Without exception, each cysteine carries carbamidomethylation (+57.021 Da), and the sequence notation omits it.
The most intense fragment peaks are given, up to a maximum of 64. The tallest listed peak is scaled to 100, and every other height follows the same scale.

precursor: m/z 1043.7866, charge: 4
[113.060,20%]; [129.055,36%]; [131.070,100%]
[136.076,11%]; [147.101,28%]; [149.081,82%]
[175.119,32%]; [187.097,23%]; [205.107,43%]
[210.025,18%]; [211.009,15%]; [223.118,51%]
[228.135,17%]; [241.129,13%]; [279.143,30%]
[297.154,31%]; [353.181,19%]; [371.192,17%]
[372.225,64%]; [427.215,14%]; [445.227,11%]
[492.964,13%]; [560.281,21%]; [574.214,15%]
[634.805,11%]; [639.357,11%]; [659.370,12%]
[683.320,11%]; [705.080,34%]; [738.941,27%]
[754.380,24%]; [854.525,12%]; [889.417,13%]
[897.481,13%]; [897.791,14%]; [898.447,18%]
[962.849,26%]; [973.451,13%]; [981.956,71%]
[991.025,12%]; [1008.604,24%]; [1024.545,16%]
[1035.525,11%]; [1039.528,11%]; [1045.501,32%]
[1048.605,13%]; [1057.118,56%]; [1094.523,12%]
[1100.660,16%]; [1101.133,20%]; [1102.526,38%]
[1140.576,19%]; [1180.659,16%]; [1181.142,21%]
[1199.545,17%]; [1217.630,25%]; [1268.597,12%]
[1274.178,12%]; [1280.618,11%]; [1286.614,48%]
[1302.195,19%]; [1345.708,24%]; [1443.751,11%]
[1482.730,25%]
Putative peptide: RGPLSQN(deam)GSFGPSPVSGGECSPPLTVEPPVRPLSATLNRR (probable, 90%)
Mods: deamidation on N7
Mass error: -1.4 ppm
Matched intensity: 36%
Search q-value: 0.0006
Protein: Transport and Golgi organization protein 1 homolog (MIA3, Q5JRA6)
Taxon: Homo sapiens
Neutral mass: 4171.117 Da
Order taken from the database: R1-Q6, G8-S9, P12-S13, P14-V15, G17-E19, C20-S21, P23-E27, P28-R39
Assignments: y1 (175.12), int(SPVS) (371.19), y13³⁺ (492.96), b13-H2O²⁺ (634.81), b6 (639.36), b14-H2O²⁺ (683.32), y19³⁺ (705.08), y13²⁺ (738.94), b7 (754.38), y25³⁺ (897.48), b9 (898.45), y27³⁺ (962.85), y18²⁺ (1008.60), precursor-NH3⁴⁺ (1039.53), b10 (1045.50), y19-NH3²⁺ (1048.61), y19²⁺ (1057.12), b11 (1102.53), y21²⁺ (1180.66), b13-H2O (1268.60), b13 (1286.61), y24²⁺ (1302.20), y25²⁺ (1345.71), y27²⁺ (1443.75), b15 (1482.73)

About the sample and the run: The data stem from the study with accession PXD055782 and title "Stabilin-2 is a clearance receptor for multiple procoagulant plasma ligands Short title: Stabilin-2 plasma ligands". Origin (species): Homo sapiens. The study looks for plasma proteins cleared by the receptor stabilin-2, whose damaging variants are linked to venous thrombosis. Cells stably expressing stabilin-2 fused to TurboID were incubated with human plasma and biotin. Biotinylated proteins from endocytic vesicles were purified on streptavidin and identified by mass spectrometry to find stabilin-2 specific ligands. The sample: material: cultured cells incubated with human plasma; treatment: human plasma and biotin (TurboID proximity labeling); extract: streptavidin pull-down of biotinylated proteins. For digestion, trypsin was used. Mass spectrometer Q Exactive, fragmentation HCD.